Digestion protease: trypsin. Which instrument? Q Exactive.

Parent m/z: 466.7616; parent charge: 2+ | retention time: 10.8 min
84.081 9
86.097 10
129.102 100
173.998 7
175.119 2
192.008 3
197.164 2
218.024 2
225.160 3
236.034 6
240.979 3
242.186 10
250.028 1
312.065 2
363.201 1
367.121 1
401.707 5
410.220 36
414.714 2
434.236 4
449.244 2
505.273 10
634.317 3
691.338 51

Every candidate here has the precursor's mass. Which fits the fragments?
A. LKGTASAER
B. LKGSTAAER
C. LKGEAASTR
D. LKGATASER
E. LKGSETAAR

C, sequence LKGEAASTR. Looking at matched b and y ions, we get 5 for A, 5 for B, 8 for C, 5 for D and 5 for E.

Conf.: 99%
Fragment annotation: 175.119 y1+ +R | 363.201 y3+ +ST | 434.236 y4+ +A | 505.273 y5+ +A | 634.317 y6+ +E | 691.338 y7+ +G | 410.220 y8++ +K | 242.186 b2+ +LK | 401.707 y8-NH3++ | 225.160 b2-NH3+ | 84.081 immonium K-NH3 | 86.097 immonium L/I